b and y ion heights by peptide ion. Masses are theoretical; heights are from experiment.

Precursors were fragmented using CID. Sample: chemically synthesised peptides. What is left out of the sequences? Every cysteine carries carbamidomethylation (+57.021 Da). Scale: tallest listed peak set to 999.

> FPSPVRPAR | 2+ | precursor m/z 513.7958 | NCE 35
175.119 [211] (y1)
245.128 [174] (b2)
246.156 [22] (y2)
250.159 [5] (y4^2)
299.693 [7] (y5^2)
332.160 [120] (b3)
343.209 [342] (y3)
348.219 [509] (y6^2)
391.735 [492] (y7^2)
426.740 [28] (b8^2)
429.213 [268] (b4)
440.262 [999] (y8^2)
499.310 [300] (y4)
528.282 [16] (b5)
598.378 [20] (y5)
684.383 [219] (b6)
695.431 [243] (y6)
781.436 [7] (b7)
782.463 [193] (y7)
852.473 [390] (b8)
879.516 [29] (y8)

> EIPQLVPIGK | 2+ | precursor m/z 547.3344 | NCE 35
204.134 [7] (y2)
243.134 [23] (b2)
257.173 [1] (y5^2)
317.218 [1] (y3)
340.187 [2] (b3)
377.745 [1] (y7^2)
414.271 [174] (y4)
426.271 [999] (y8^2)
468.245 [2] (b4)
482.813 [2] (y9^2)
513.340 [63] (y5)
581.329 [13] (b5)
626.424 [27] (y6)
680.398 [30] (b6)
754.482 [8] (y7)
777.451 [1] (b7)
851.535 [96] (y8)
890.535 [3] (b8)
947.556 [1] (b9)
964.619 [1] (y9)

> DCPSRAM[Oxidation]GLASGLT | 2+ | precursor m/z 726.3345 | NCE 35
233.150 [9] (y2)
276.065 [20] (b2)
290.171 [6] (y3)
373.118 [3] (b3)
377.203 [41] (y4)
417.665 [1] (b7^2)
446.176 [1] (b8^2)
448.240 [63] (y5)
460.150 [8] (b4)
502.718 [7] (b9^2)
538.237 [33] (b10^2)
540.279 [4] (y11^2)
561.324 [17] (y6)
581.753 [25] (b11^2)
588.806 [295] (y12^2)
610.263 [186] (b12^2)
616.251 [55] (b5)
618.346 [60] (y7)
666.805 [999] (b13^2)
668.821 [55] (y13^2)
687.288 [33] (b6)
765.381 [26] (y8)
834.323 [81] (b7)
836.418 [28] (y9)
891.345 [10] (b8)
992.519 [15] (y10)
1004.429 [198] (b9)
1075.466 [202] (b10)
1079.551 [10] (y11)
1162.498 [73] (b11)
1176.604 [81] (y12)
1219.519 [28] (b12)
1332.604 [2] (b13)
1336.635 [1] (y13)

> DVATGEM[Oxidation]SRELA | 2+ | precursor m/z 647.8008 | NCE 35
203.139 [17] (y2)
215.103 [26] (b2)
286.140 [30] (b3)
332.182 [13] (y3)
387.187 [42] (b4)
426.200 [15] (y7^2)
444.209 [7] (b5)
454.711 [6] (y8^2)
482.214 [40] (b9^2)
488.283 [30] (y4)
505.235 [71] (y9^2)
540.753 [198] (y10^2)
546.735 [413] (b10^2)
573.251 [23] (b6)
575.315 [44] (y5)
603.277 [999] (b11^2)
720.287 [23] (b7)
722.350 [35] (y6)
807.319 [28] (b8)
851.393 [28] (y7)
908.414 [108] (y8)
963.420 [76] (b9)
1009.462 [84] (y9)
1080.499 [42] (y10)
1092.463 [296] (b10)
1179.567 [1] (y11)
1205.547 [2] (b11)

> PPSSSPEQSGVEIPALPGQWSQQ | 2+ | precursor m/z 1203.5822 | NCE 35
362.167 [2] (y3)
369.177 [1] (b4)
456.209 [3] (b5)
548.246 [7] (y4)
553.262 [1] (b6)
676.305 [4] (y5)
682.304 [7] (b7)
733.326 [2] (y6)
810.363 [13] (b8)
830.379 [393] (y7)
897.395 [11] (b9)
943.463 [104] (y8)
954.416 [7] (b10)
1014.500 [14] (y9)
1053.485 [65] (b11)
1111.553 [999] (y10)
1182.527 [81] (b12)
1224.637 [80] (y11)
1295.611 [923] (b13)
1353.680 [58] (y12)
1392.664 [4] (b14)
1452.748 [4] (y13)
1463.701 [84] (b15)
1509.770 [13] (y14)
1576.785 [361] (b16)
1596.802 [12] (y15)
1724.860 [5] (y16)
1730.859 [3] (b18)
1853.903 [1] (y17)
1858.918 [7] (b19)
1950.956 [6] (y18)

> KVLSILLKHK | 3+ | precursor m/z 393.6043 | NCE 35
147.113 [85] (y1)
171.131 [16] (b3^2)
228.171 [26] (b2)
263.179 [28] (y4^2)
271.189 [9] (b5^2)
284.172 [59] (y2)
319.721 [42] (y5^2)
341.255 [19] (b3)
376.263 [84] (y6^2)
384.273 [197] (b7^2)
412.267 [59] (y3)
419.779 [42] (y7^2)
428.287 [42] (b4)
448.321 [16] (b8^2)
476.321 [361] (y8^2)
516.850 [700] (b9^2)
525.855 [999] (y9^2)
541.371 [114] (b5)
638.435 [54] (y5)
654.455 [48] (b6)
751.519 [9] (y6)
767.539 [21] (b7)
838.551 [16] (y7)
895.634 [22] (b8)

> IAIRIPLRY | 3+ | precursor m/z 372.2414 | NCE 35
182.081 [1] (y1)
185.128 [83] (b2)
227.660 [9] (b4^2)
274.663 [41] (y4^2)
284.202 [14] (b5^2)
298.213 [1] (b3)
331.205 [1] (y5^2)
332.729 [7] (b6^2)
338.182 [3] (y2)
409.256 [26] (y6^2)
451.266 [7] (y3)
454.314 [13] (b4)
465.798 [999] (y7^2)
501.316 [894] (y8^2)
548.319 [46] (y4)
567.398 [17] (b5)
661.403 [1] (y5)
664.450 [1] (b6)

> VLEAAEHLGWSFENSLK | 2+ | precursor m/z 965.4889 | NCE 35
342.202 [8] (b3)
347.229 [22] (y3)
413.239 [19] (b4)
432.235 [3] (b8^2)
461.272 [73] (y4)
484.277 [32] (b5)
505.751 [4] (y8^2)
553.785 [1] (b10^2)
590.314 [48] (y5)
597.301 [7] (b11^2)
613.319 [49] (b6)
659.333 [72] (y11^2)
670.835 [3] (b12^2)
723.854 [51] (y12^2)
735.357 [10] (b13^2)
737.383 [102] (y6)
750.378 [303] (b7)
759.373 [92] (y13^2)
792.378 [20] (b14^2)
794.891 [278] (y14^2)
824.415 [391] (y7)
835.894 [124] (b15^2)
859.413 [242] (y15^2)
863.462 [571] (b8)
892.436 [19] (b16^2)
920.484 [202] (b9)
1010.494 [204] (y8)
1067.516 [999] (y9)
1106.563 [299] (b10)
1180.600 [407] (y10)
1193.595 [60] (b11)
1317.659 [445] (y11)
1340.663 [31] (b12)
1446.701 [156] (y12)
1469.706 [132] (b13)
1517.738 [80] (y13)
1583.749 [49] (b14)
1588.775 [28] (y14)
1670.781 [31] (b15)
1717.818 [15] (y15)
1783.865 [45] (b16)

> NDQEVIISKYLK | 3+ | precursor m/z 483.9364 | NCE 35
147.113 [15] (y1)
212.134 [38] (y3^2)
230.077 [102] (b2)
260.197 [28] (y2)
276.181 [9] (y4^2)
319.697 [51] (y5^2)
358.136 [46] (b3)
376.239 [151] (y6^2)
423.260 [57] (y3)
432.781 [248] (y7^2)
487.178 [3] (b4)
514.275 [7] (b9^2)
546.837 [499] (y9^2)
551.355 [26] (y4)
586.247 [50] (b5)
595.806 [257] (b10^2)
610.866 [999] (y10^2)
638.387 [99] (y5)
652.348 [43] (b11^2)
668.380 [571] (y11^2)
699.331 [39] (b6)
751.471 [77] (y6)
812.415 [10] (b7)
864.555 [17] (y7)
899.447 [1] (b8)
963.624 [5] (y8)
1027.542 [3] (b9)
1092.666 [1] (y9)
1190.605 [2] (b10)

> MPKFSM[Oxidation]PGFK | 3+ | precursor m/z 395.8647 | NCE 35
147.113 [9] (y1)
224.631 [15] (y4^2)
229.101 [6] (b2)
252.636 [1] (b4^2)
294.181 [3] (y2)
296.152 [2] (b5^2)
298.149 [4] (y5^2)
341.665 [1] (y6^2)
351.203 [15] (y3)
357.195 [5] (b3)
369.669 [40] (b6^2)
415.199 [2] (y7^2)
418.196 [2] (b7^2)
446.706 [4] (b8^2)
448.255 [82] (y4)
479.247 [40] (y8^2)
504.264 [2] (b4)
520.241 [63] (b9^2)
527.773 [999] (y9^2)
591.296 [1] (b5)
595.291 [2] (y5)
682.323 [5] (y6)
738.331 [3] (b6)
829.391 [22] (y7)
835.384 [1] (b7)
892.406 [1] (b8)
957.486 [1] (y8)

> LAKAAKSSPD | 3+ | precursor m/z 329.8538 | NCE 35
134.045 [145] (y1)
157.115 [55] (b3^2)
185.128 [75] (b2)
192.634 [1] (b4^2)
228.152 [10] (b5^2)
231.098 [106] (y2)
267.132 [1] (y5^2)
292.200 [51] (b6^2)
302.650 [10] (y6^2)
313.223 [31] (b3)
318.130 [366] (y3)
335.716 [41] (b7^2)
379.232 [193] (b8^2)
384.261 [28] (b4)
402.217 [170] (y8^2)
405.162 [9] (y4)
427.758 [411] (b9^2)
437.735 [999] (y9^2)
455.298 [72] (b5)
533.257 [25] (y5)
583.393 [5] (b6)
604.294 [7] (y6)
670.425 [21] (b7)
675.331 [9] (y7)
757.457 [1] (b8)